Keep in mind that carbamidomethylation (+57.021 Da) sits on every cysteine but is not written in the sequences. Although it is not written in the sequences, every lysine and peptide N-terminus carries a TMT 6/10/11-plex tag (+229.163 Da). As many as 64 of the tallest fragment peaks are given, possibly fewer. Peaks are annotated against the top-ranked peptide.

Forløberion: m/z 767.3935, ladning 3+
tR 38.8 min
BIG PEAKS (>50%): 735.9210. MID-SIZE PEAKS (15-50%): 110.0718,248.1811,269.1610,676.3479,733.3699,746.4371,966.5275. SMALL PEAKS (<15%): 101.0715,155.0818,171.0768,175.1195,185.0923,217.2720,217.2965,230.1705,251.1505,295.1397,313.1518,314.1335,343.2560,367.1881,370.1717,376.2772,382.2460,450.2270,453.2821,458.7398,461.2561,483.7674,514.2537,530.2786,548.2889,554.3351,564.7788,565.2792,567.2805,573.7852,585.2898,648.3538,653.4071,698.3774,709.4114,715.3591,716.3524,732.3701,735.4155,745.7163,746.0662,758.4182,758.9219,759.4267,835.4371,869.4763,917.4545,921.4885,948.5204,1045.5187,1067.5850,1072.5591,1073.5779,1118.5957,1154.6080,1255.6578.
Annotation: 269.1610 y2 | 382.2460 y3 | 453.2821 y4 | 554.3351 y5 | 869.4763 y8 | 966.5275 y9 | 483.7674 y9²⁺ | 1067.5850 y10 | 1154.6080 y11 | 1255.6578 y12 | 461.2561 b3 | 548.2889 b4 | 676.3479 b5 | 733.3699 b6 | 917.4545 b8 | 1045.5187 b9 | 251.1505 y2-H2O | 948.5204 y9-H2O | 530.2786 b4-H2O | 715.3591 b6-H2O | 648.3538 a5 | 155.0818 GP internal | 185.0923 PS internal | 295.1397 PSQ-H2O internal | 313.1518 PSQ internal | 314.1335 PTD internal | 370.1717 SQGP internal | 514.2537 PTDVT internal | 585.2898 PTDVTA internal | 101.0715 immonium Q | 110.0718 immonium H | 230.1705 whole tag
Ranked matches:
#1 GSSSQGPSQTSTPTDVTAIHL (almost certain)
Monoisotopic mass: 2299.1495 Da; Error: +4.0 ppm; Bonds covered: 14 of 20; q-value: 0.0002; Protein: G1/S-specific cyclin-D3 (Ccnd3, P48961); Residues: 273-293; Organism: Rattus norvegicus; Neutral mass: 2299.159 Da; Order not fixed by the main ion series: G1-S3, P7-S8, T14-V16, H20-L21

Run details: The biological material was derived from Rattus norvegicus. Conditions of this sample: material: adenohypophysis; multiplexed conditions: negative control and GnRH (gonadorelin) treated. Proteolysis was carried out with trypsin. Instrument: Q Exactive HF, HCD.